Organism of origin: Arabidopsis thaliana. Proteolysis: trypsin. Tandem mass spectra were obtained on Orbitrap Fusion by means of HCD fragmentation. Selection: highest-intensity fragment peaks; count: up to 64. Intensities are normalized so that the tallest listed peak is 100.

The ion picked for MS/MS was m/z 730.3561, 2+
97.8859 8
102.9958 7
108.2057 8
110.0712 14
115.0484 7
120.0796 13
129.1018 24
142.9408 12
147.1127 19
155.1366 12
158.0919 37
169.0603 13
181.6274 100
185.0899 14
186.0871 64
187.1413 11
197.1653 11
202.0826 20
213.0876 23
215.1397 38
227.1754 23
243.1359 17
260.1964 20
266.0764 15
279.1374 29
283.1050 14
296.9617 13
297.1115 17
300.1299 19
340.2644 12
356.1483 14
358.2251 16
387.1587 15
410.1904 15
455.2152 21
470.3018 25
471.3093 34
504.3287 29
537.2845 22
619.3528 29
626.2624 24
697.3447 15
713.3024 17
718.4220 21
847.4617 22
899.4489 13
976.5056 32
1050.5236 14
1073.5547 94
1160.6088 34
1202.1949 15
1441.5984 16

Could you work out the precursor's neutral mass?
Applying (m/z − 1.00728) × 2 yields 1458.698 Da.

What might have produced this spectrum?
NANSPEEVLEMVK (confident, 99%)

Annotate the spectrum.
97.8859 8 none
102.9958 7 none
108.2057 8 none
110.0712 14 none
115.0484 7 none
120.0796 13 none
129.1018 24 y1-H2O
142.9408 12 none
147.1127 19 y1
155.1366 12 none
158.0919 37 a2
169.0603 13 b2-NH3
181.6274 100 none
185.0899 14 none
186.0871 64 b2
187.1413 11 none
197.1653 11 none
202.0826 20 none
213.0876 23 none
215.1397 38 none
227.1754 23 none
243.1359 17 none
260.1964 20 none
266.0764 15 none
279.1374 29 none
283.1050 14 b3-NH3
296.9617 13 none
297.1115 17 none
300.1299 19 b3
340.2644 12 none
356.1483 14 internal PEE
358.2251 16 none
387.1587 15 b4
410.1904 15 none
455.2152 21 internal PEEV
470.3018 25 none
471.3093 34 none
504.3287 29 none
537.2845 22 y9²⁺
619.3528 29 y5
626.2624 24 none
697.3447 15 internal PEEVLE
713.3024 17 none
718.4220 21 y6
847.4617 22 y7
899.4489 13 none
976.5056 32 y8
1050.5236 14 none
1073.5547 94 y9
1160.6088 34 y10
1202.1949 15 none
1441.5984 16 none

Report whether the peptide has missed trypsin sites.
Zero.

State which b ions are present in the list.
b2, b3 and b4.